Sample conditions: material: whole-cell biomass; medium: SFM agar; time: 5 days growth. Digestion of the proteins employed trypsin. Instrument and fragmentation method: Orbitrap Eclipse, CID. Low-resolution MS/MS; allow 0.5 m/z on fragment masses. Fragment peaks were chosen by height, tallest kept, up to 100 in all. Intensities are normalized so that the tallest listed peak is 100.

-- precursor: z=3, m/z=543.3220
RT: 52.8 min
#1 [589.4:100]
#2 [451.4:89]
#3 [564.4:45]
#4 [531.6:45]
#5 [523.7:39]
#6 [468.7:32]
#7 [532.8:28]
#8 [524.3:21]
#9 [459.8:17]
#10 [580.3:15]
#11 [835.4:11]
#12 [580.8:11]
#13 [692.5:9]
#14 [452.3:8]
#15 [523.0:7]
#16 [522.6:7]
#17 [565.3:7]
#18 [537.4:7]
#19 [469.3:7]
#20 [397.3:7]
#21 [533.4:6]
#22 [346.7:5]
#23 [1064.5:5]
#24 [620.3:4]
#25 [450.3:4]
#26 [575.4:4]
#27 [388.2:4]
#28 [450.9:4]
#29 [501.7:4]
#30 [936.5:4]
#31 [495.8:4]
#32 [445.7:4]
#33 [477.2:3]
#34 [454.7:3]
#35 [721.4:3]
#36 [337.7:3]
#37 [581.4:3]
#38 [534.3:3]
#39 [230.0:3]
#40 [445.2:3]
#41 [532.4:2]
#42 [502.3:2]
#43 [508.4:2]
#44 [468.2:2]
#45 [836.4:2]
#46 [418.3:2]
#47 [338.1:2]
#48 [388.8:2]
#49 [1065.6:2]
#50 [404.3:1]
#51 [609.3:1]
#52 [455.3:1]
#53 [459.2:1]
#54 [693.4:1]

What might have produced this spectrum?
[TMTpro]-VTDTNTQIK[TMTpro] (0.99)

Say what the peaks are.
| m/z | ion |
|---|---|
| 346.7 | y3^2 |
| 397.3 | y4^2 |
| 404.3 | b1 |
| 418.3 | b5^2 |
| 451.4 | y1 |
| 452.3 | y1 M+1 |
| 459.8 | b6-H2O^2 |
| 468.7 | b6^2 |
| 477.2 | a2 |
| 495.8 | y6-H2O^2 |
| 523.7 | b7-H2O^2 |
| 564.4 | y2 |
| 565.3 | y2 M+1 |
| 580.3 | b8-H2O^2 |
| 589.4 | b8^2 |
| 620.3 | b3 |
| 692.5 | y3 |
| 693.4 | y3 M+1 |
| 721.4 | b4 |
| 835.4 | b5 |
| 836.4 | b5 M+1 |
| 936.5 | b6 |
| 1064.5 | b7 |
| 1065.6 | b7 M+1 |

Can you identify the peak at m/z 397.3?
mz=397.3; ion=y4^2; description=the last 4 residues (TQIK), charge 2+

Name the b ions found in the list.
b1, b3, b4, b5, b6, b7 and b8.

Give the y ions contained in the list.
y1, y2, y3 and y4.